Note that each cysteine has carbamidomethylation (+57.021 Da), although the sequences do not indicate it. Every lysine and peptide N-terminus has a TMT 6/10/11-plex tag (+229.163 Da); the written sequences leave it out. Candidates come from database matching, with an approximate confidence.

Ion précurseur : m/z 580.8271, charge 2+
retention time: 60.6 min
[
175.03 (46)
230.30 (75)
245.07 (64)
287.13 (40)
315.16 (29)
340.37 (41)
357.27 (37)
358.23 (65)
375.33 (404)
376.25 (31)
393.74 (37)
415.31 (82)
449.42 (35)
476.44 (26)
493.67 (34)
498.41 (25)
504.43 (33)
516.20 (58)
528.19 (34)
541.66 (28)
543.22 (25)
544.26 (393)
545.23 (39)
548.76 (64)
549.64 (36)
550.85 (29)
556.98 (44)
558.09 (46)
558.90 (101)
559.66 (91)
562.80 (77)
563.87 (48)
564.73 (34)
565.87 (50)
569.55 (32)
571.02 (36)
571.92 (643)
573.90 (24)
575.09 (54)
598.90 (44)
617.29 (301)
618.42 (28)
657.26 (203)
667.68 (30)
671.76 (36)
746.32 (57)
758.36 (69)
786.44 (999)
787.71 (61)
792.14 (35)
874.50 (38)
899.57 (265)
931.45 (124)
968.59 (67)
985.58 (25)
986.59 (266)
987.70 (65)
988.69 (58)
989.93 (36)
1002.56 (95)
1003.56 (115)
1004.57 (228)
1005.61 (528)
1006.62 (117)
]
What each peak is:
287.13 → b1
357.27 → y3-H2O
358.23 → y3-NH3
375.33 → y3
376.25 → y3 13C
415.31 → b2
504.43 → y4
544.26 → b3
545.23 → b3 13C
571.92 → prec-H2O++
617.29 → y5
618.42 → y5 13C
657.26 → b4
786.44 → b5
874.50 → y7
899.57 → b6
968.59 → b7-H2O
986.59 → b7
987.70 → b7 13C
Possible identities:
1. GQELELSR | confident
Monoisotopic mass: 1159.6400 Da
Mass error: -0.3 ppm
Bonds covered: 7 of 7
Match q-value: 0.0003
Protein match: Translation initiation factor eIF2B subunit epsilon (PAPYR_7385, A0ABQ8UH58)
Location: 362-369
Residues whose order the peaks leave open: none

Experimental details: This sample is of Paratrimastix pyriformis origin. Conditions of this sample: material: cells; tmt channels: differential centrifugation subcellular fractions (LOPIT). enzyme=trypsin. Spectra from Orbitrap Fusion, fragmentation method CID. The fragment scans are low resolution (about ±0.5 m/z).